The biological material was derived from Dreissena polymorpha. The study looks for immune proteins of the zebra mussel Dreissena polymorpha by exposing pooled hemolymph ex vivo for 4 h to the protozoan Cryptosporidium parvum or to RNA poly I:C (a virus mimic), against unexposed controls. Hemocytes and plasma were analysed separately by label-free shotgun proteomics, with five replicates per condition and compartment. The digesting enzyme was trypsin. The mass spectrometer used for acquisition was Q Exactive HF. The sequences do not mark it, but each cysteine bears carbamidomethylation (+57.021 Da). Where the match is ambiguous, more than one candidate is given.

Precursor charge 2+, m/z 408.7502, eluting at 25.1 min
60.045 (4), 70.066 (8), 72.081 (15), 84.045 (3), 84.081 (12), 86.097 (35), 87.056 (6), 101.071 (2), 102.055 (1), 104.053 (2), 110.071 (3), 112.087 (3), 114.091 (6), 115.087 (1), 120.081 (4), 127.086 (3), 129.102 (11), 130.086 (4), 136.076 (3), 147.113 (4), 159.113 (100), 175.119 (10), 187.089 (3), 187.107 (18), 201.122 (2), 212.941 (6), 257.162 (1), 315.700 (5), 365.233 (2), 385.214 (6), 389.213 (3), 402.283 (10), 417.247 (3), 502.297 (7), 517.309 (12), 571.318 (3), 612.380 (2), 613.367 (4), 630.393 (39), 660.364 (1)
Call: SVLDRVK (confidence 0.99)
PTMs: none | Formula: C35H65N11O11 | Monoisotopic mass: 815.4865 Da | Cleavages seen: 6 of 6 | Protein: Purine nucleoside phosphorylase (DPMN_126390, A0A9D4JY33) | Position in protein: 33-39 | Organism: Dreissena polymorpha | Residues whose order the peaks leave open: none
Peak annotations: 147.113: y1 | 402.283: y3 | 517.309: y4 | 630.393: y5 | 315.700: y5^2 | 365.233: y6^2 | 187.107: b2 | 571.318: b5 | 129.102: y1-H2O | 130.086: y1-NH3 | 612.380: y5-H2O | 613.367: y5-NH3 | 60.045: a1 | 159.113: a2 | 72.081: imm. V | 84.081: imm. K-NH3 | 86.097: imm. L/I | 112.087: imm. R-NH3